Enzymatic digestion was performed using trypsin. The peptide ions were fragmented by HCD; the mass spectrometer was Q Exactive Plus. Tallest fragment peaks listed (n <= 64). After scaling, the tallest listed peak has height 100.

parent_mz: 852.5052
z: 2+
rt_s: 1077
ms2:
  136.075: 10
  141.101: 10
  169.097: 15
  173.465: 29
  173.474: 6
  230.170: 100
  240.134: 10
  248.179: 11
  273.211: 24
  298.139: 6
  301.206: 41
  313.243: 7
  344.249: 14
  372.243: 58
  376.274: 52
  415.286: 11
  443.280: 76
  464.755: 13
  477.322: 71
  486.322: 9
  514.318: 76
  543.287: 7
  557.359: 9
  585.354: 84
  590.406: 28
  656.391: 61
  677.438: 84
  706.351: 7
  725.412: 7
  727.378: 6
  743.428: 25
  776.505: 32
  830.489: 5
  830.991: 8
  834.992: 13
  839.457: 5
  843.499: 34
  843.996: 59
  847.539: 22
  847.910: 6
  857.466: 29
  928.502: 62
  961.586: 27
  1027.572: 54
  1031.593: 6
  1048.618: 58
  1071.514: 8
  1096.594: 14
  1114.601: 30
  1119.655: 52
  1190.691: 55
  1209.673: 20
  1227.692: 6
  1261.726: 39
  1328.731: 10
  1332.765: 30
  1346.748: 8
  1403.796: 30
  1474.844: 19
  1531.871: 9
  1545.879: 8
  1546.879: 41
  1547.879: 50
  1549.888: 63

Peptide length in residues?
Residue count: 14.

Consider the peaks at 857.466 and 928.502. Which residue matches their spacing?
They sit 71.036 apart, and that matches alanine (A) (residue mass 71.037).

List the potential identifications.
[+229.1629]-AAAAAASNAVSITK[+229.1629] [0.99]

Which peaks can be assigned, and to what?
230.170 tag ion | 273.211 a1 | 301.206 b1 | 344.249 a2 | 372.243 b2 | 376.274 y1 | 415.286 a3 | 443.280 b3 | 477.322 y2 | 486.322 a4 | 514.318 b4 | 557.359 a5 | 585.354 b5 | 590.406 y3 | 656.391 b6 | 677.438 y4 | 725.412 b7-H2O | 743.428 b7 | 776.505 y5 | 839.457 b8-H2O | 843.499 p-H2O++ | 843.996 p-NH3++ | 847.539 y6 | 857.466 b8 | 928.502 b9 | 961.586 y7 | 1027.572 b10 | 1031.593 y8-NH3 | 1048.618 y8 | 1096.594 b11-H2O | 1114.601 b11 | 1119.655 y9 | 1190.691 y10 | 1209.673 b12-H2O | 1227.692 b12 | 1261.726 y11 | 1328.731 b13 | 1332.765 y12 | 1403.796 y13